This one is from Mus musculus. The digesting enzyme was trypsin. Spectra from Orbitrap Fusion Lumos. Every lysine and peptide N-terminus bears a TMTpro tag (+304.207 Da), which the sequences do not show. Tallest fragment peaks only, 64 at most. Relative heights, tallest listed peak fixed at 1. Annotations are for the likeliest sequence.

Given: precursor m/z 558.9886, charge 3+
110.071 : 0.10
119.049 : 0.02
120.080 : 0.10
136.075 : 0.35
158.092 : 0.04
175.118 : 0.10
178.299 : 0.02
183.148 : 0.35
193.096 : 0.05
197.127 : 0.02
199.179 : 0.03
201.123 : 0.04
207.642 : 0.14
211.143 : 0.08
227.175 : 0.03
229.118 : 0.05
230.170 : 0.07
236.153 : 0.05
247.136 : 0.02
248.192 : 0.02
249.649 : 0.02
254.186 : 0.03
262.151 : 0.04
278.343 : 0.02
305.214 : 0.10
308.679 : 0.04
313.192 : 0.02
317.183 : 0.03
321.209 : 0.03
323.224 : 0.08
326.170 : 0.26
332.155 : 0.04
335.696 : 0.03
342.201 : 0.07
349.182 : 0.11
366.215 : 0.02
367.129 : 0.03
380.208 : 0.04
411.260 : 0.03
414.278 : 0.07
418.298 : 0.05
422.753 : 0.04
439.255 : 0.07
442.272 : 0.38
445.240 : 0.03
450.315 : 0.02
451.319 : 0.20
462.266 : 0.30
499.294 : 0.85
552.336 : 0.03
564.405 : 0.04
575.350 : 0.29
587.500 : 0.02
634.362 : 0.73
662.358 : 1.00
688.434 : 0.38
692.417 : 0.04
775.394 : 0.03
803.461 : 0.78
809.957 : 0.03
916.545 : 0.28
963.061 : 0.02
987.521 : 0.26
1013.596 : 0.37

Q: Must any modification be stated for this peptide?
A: No, none to report.

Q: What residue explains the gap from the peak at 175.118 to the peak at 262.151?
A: With a residue mass of 87.032, serine (S) matches the gap of 87.033.

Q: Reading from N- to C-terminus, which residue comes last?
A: R (arginine).

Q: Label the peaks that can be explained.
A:
b3+	662.358
b2+	499.294
y7+	803.461
a3+	634.362
b1+	442.272
y6+	688.434
y9+	1013.596
internal-PI-CO	183.148
imm. Y	136.075
y4+	462.266
y5+	575.350
y8+	916.545
b6+	987.521
internal-PID	326.170
y3+	349.182
y1+	175.118
imm. H	110.071
cleaved tag	305.214
internal-PI	211.143
a1+	414.278
internal-PIDL	439.255
internal-IDL	342.201
internal-ID	229.118
y3-NH3+	332.155
b4++	380.208
internal-LS	201.123
y2+	262.151
y1-NH3+	158.092
internal-LL-CO	199.179
internal-PIDLL	552.336
y4-NH3+	445.240
internal-LL	227.175

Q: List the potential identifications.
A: HGYPIDLLLSSR
Conf.: very strong

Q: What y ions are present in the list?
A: y1, y2, y3, y4, y5, y6, y7, y8 and y9.